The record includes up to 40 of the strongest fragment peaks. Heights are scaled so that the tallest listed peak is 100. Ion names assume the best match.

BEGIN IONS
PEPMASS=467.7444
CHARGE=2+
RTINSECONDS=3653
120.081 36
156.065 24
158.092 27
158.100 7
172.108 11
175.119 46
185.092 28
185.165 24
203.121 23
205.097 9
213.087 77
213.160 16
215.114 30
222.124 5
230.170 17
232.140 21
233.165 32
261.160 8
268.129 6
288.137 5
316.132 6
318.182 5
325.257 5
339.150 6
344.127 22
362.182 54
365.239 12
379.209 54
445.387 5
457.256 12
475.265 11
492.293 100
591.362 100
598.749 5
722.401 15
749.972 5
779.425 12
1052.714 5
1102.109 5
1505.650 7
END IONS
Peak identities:
  175.119 y1
  232.140 y2
  379.209 y3
  492.293 y4
  591.362 y5
  722.401 y6
  779.425 y7
  156.065 b1
  213.087 b2
  344.127 b3
  158.092 y1-NH3
  215.114 y2-NH3
  362.182 y3-NH3
  475.265 y4-NH3
  185.092 a2
  316.132 a3
  185.165 int(VL-CO)
  205.097 int(FG)
  213.160 int(VL)
  233.165 int(LF-CO)
  261.160 int(LF)
  288.137 int(GMV)
  318.182 int(LFG)
  120.081 immonium F
Plausible peptides: {"[Acetyl]-P[Oxidation]GMVLFGR": 0.99}
Modifications: acetylation on the N-terminus and oxidation on P1
Intensity explained: 85%
Protein match: Diacylglycerol lipase-beta (Daglb, P0C1S9)
Position in protein: 2-9

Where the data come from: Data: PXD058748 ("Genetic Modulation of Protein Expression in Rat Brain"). Biological source: Rattus norvegicus. Whole brain lysed in urea, Lys-C and trypsin digestion, 11-plex or 16-plex TMT labelling, offline basic reversed-phase fractionation, acidic LC-MS/MS on Orbitrap Fusion. Recorded for this sample: material: whole brain. Cleavage enzyme: trypsin. Note that the data were acquired on Orbitrap Fusion with HCD fragmentation.